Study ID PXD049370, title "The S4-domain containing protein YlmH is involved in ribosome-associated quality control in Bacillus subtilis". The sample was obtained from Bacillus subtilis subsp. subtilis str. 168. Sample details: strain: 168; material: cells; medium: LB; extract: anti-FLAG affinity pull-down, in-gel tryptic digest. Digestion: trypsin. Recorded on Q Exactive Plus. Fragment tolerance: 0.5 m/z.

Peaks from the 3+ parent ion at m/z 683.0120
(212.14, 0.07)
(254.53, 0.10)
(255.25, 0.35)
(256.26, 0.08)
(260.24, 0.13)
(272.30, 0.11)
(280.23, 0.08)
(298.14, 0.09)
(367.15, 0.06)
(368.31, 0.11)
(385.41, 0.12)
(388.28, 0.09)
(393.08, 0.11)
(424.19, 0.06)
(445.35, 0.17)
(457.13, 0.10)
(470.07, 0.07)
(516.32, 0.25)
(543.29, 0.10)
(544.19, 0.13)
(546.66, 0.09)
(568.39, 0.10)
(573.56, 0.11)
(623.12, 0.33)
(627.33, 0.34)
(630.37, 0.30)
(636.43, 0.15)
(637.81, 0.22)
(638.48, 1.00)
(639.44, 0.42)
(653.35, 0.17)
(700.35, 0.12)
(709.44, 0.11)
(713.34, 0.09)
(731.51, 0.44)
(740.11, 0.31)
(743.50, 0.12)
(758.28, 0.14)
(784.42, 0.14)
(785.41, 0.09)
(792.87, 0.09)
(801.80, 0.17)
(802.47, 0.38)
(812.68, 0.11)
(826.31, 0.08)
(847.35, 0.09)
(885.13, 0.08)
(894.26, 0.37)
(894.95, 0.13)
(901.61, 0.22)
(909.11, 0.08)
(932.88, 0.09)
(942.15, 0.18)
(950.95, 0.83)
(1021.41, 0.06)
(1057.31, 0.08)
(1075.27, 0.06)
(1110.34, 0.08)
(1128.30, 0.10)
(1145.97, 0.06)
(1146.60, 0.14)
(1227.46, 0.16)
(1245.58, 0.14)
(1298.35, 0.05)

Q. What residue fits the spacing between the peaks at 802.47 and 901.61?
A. It works out to 99.14, which fits valine (V) (residue mass 99.07).

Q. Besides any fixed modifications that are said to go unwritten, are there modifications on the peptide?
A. No.

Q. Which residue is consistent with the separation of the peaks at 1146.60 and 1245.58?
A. Taking the difference yields 98.98, in agreement with valine (V), residue mass 99.07.

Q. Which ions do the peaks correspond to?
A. y2 at 260.24; y3 at 388.28; b8²⁺ at 424.19; y4 at 445.35; b4-H2O at 457.13; y5 at 516.32; y11²⁺ at 543.29; b5-H2O at 544.19; b12²⁺ at 623.12; y6 at 630.37; y13²⁺ at 636.43; b14-H2O²⁺ at 700.35; b14²⁺ at 709.44; y7-H2O at 713.34; y7 at 731.51; y15²⁺ at 743.50; y8-H2O at 784.42; b16-H2O²⁺ at 792.87; b16²⁺ at 801.80; y8 at 802.47; b8 at 847.35; b18²⁺ at 894.26; y9 at 901.61; y18²⁺ at 909.11; b19-H2O²⁺ at 942.15; b19²⁺ at 950.95; b11 at 1146.60; b12 at 1245.58

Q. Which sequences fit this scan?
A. ETEDSTIADIAVATNAGQIK - confident, 99%

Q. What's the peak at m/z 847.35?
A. mz=847.35; ion=b8; description=the first 8 residues (ETEDSTIA), charge 1+

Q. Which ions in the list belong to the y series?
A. y2, y3, y4, y5, y6, y7, y8, y9, y11, y13, y15 and y18.